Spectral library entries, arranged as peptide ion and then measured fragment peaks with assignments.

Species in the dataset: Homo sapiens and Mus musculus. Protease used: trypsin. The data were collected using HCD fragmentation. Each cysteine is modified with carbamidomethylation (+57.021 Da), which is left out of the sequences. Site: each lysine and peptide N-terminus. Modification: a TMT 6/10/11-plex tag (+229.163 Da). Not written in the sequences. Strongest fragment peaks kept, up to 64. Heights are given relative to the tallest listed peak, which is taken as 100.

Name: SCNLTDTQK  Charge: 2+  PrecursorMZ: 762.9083
173.15 6
174.06 3
175.12 8
176.16 5
186.15 4
188.16 10
230.14 4
230.17 100 whole tag
285.21 4
289.21 4 a1
313.21 4
317.20 13 b1
376.16 18
376.22 4
376.28 27 y1
449.24 6 a2
477.23 10 b2
494.26 3
498.29 5
504.34 9 y2
563.28 8 a3
591.28 20 b3
604.39 9
605.38 40 y3
630.36 4
634.33 26
676.37 13 a4
688.84 15
699.42 14
704.36 15 b4
720.41 10 y4
730.90 11
731.37 100
740.89 5
754.39 15 parent-NH3 2+
755.85 3
777.41 4 a5
805.41 10 b5
821.45 16 y5
828.40 28
920.43 38 b6
934.54 7 y6
941.50 4
964.44 3
1021.47 6 b7
1069.54 4
1132.52 4 b8-NH3
1149.53 18 b8
1167.55 5
1208.61 6 y8
1232.57 6
1286.58 4
1289.59 3
1295.63 9
1303.61 8
1304.60 14
1306.62 10
1307.61 11
1349.66 5
1350.66 6
1352.66 5
1366.68 15
1367.68 28
1370.68 17
Probability: 0.99

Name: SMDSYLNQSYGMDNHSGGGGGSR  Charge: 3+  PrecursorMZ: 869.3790
110.07 22 H immonium
136.08 51 Y immonium
158.09 6 y1-NH3
175.12 15 y1
188.16 5
223.11 9
225.10 5 internal HS
226.08 9
228.13 6 internal LN
230.17 59 whole tag
235.08 5
243.11 9 internal NQ
248.18 7
252.11 10 internal NH
289.21 5 a1
317.20 20 b1
345.20 6
376.19 7 y4
376.28 22
386.18 5 y9 2+
433.22 8 y5
447.31 6
448.24 9 b2
490.23 11 y6
527.20 5
547.26 40 y7
563.27 72 b3
586.23 5 y13-NH3 2+
595.24 6
614.30 5
617.27 6 y8-NH3
622.31 5 a4
632.29 18 b4-H2O
634.29 64 y8
650.30 82 b4
674.33 7
734.46 7
767.37 5
771.35 19 y9
785.37 34 a5
794.95 7
795.35 15 b5-H2O
813.36 100 b5
837.45 6
837.97 69
861.46 6
885.39 30 y10
898.44 7
899.46 6
926.45 44 b6
941.48 7
1000.41 13 y11
1040.49 25 b7
1131.46 8 y12
1168.54 6 b8
1171.44 7 y13-NH3
1188.48 22 y13
1238.57 6 b9-NH3
1256.58 6
1351.54 11 y14
1438.59 7 y15
1439.57 10
1581.79 9
1584.81 5
Probability: 0.99

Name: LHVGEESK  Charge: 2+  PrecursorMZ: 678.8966
110.07 11 H immonium
149.29 2
149.30 3
156.12 2
158.09 2
158.13 2
173.15 6
175.12 3
175.16 4
176.16 7
186.15 4
188.16 8
209.14 13 internal HV-CO
230.17 100 whole tag
237.13 9 internal HV
247.20 3
248.18 7
251.15 2
315.26 30 a1
323.18 2
343.25 55 b1
376.27 16 y1
452.32 14 a2
463.31 20 y2
480.31 57 b2
507.77 6 y7 2+
551.39 9 a3
552.24 3
552.82 2
554.33 2
574.34 3 y3-H2O
579.38 17 b3
592.35 15 y3
620.15 2
622.36 2
630.87 4
636.40 4 b4
647.36 11
662.34 2
669.89 5 parent-H2O 2+
703.38 2 y4-H2O
721.39 7 y4
722.38 2
737.45 2 a5
760.40 3 y5-H2O
765.44 7 b5
778.41 60 y5
797.39 2
842.40 2
857.41 3
860.42 4
877.48 30 y6
894.48 5 b6
981.52 4 b7
999.52 5
1014.54 23 y7
1127.62 7
1136.58 2
1181.63 4
1184.63 4
1198.66 13
1199.66 29
1202.66 18
1228.65 2
Probability: 0.99

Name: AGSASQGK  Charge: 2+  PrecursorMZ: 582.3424
110.07 11
155.08 13
158.09 4
173.15 5
175.12 24
175.16 5
176.16 5
186.15 4
188.16 7
212.10 9
215.11 3
229.09 3
230.17 100 whole tag
269.12 6
273.21 25 a1
281.12 3
290.15 31
301.21 32 b1
326.15 3
345.20 5
358.23 14 b2
376.28 13 y1
417.27 9 a3
432.26 24
433.30 32 y2
445.26 19 b3
462.20 4
488.30 10 a4
516.30 18 b4
544.33 4 y3-NH3
547.29 8
560.80 4
561.23 3
561.36 14 y3
567.34 6
573.34 18 parent-H2O 2+
575.34 4 a5
579.26 3
603.33 16 b5
618.33 4
620.36 4
648.39 25 y4
703.40 7 a6
710.29 6
713.38 4 b6-H2O
719.42 13 y5
731.39 17 b6
733.36 14
739.30 4
788.41 9 b7
796.32 7
806.43 19
820.42 4
834.41 4
853.34 25
863.48 35 y7
934.51 26
984.38 15
988.53 9
991.54 8
1005.55 47
1006.55 99
1009.56 70
1121.44 4
Probability: 0.99

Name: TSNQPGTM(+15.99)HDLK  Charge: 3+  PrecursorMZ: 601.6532
110.07 33 H immonium
155.08 6 internal PG
175.12 12
176.16 7
185.07 6
221.10 8
228.13 10
230.17 67 whole tag
238.12 12 internal PGT-H2O
248.18 9
253.09 13 internal HD
256.13 9 internal PGT
273.21 6
275.16 10
330.68 8
331.22 11 b1
336.13 7
345.20 19
358.23 6
371.23 40 y4 2+
376.27 65 y1
404.23 6
412.74 10
418.25 15 b2
473.33 9
476.75 6
489.36 85 y2
504.30 11 a3
524.80 10
531.30 6
532.29 48 b3
537.80 82
540.30 18 y8-CH4SO 2+
546.38 12
549.32 27
569.80 60
572.31 8 y8 2+
580.32 15 parent-CH4SO 3+
604.39 96 y3
625.80 9
632.36 35 a4
643.32 6 b4-NH3
660.35 100 b4
730.41 12
732.45 7
741.44 41 y4
791.42 7
794.40 6
814.43 19 b6
824.48 15 y5-CH4SO
825.47 6
845.43 8
871.45 7 y5-NH3
887.48 10 a7
897.46 9 b7-H2O
915.47 24 b7
917.47 5
925.52 7
980.49 5
982.53 7
998.51 12 b8-CH4SO
1044.53 10
1045.52 12
1079.60 11 y8-CH4SO
Probability: 0.99